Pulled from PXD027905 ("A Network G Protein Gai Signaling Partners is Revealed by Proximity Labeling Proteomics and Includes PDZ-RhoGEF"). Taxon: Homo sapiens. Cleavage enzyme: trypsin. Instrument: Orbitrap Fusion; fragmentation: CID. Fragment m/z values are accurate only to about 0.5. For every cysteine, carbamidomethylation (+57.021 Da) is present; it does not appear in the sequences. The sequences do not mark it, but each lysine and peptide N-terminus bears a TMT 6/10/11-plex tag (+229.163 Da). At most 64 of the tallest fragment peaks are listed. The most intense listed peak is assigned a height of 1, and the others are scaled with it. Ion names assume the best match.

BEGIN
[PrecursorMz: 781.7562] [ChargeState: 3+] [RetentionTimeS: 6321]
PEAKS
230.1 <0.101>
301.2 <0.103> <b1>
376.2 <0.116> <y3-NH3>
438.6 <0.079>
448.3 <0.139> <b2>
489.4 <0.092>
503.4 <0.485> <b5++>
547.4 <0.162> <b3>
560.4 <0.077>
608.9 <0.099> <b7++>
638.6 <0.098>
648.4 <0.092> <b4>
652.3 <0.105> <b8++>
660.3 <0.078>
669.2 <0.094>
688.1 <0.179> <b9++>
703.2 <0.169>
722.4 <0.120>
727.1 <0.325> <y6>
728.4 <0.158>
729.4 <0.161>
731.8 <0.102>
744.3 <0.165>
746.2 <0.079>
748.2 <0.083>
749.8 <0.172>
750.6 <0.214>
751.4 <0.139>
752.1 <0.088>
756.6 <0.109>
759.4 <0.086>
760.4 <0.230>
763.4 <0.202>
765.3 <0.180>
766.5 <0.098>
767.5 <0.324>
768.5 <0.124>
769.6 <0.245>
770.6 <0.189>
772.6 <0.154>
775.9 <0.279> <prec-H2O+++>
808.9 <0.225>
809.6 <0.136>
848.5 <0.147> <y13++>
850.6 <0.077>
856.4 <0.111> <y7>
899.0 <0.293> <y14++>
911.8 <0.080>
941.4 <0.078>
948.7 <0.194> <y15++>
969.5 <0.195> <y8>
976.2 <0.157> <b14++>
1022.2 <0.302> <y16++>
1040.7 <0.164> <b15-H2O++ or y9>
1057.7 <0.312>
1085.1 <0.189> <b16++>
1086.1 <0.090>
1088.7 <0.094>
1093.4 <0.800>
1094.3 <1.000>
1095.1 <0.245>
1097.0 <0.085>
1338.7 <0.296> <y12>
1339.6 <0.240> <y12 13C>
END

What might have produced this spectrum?
AFVTKPNSALESCSFAR - 99%

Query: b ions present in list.
b1, b2, b3, b4, b5, b7, b8, b9, b14 and b16.

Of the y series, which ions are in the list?
y6, y7, y8, y12, y13, y14, y15 and y16.

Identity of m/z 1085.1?
m/z 1085.1 is labelled b16++, which refers to the first 16 residues (AFVTKPNSALESCSFA), charge 2+.

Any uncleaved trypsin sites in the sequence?
None were missed.